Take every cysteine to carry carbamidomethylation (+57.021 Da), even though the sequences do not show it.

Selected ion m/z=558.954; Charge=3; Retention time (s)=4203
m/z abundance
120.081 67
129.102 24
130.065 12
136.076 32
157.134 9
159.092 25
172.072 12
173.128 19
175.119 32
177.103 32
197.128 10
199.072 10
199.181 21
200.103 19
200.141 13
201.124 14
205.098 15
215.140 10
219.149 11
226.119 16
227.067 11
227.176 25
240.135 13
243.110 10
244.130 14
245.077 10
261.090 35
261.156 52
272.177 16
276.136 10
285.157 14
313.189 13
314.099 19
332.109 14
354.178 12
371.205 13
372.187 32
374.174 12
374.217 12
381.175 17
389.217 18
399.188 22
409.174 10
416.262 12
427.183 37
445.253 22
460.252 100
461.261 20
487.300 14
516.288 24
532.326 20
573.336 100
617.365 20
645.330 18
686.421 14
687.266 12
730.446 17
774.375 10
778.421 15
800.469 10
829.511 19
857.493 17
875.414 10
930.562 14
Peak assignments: y2 = 261.16; y3 = 389.22; y4 = 460.25; y5 = 573.34; y6 = 686.42; y7 = 800.47; y8 = 857.49; b2 = 245.08; b3 = 332.11; y1-H2O = 129.10; y2-NH3 = 244.13; y3-H2O = 371.21; y3-NH3 = 372.19; b2-H2O = 227.07; b3-H2O = 314.10; b4-H2O = 427.18; b6-H2O = 687.27; internal LGN = 285.16; internal LAQ = 313.19; internal IME = 374.17
Rank 1: EDSIMELGNILAQNK (0.99)
Modified residues: none; Elemental formula: C70H119N19O26S; Theoretical neutral mass: 1673.8294 Da; Intensity explained: 40%; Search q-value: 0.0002; Stretches of unproven order: E1-D2, I4-L7, N14-K15

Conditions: Apparently 1 µg total protein injected on a Q Exactive with a 12 cm column at room temperature; acetic acid may have been used in extraction. Proteins were proteolysed with trypsin. Dissociation method: HCD.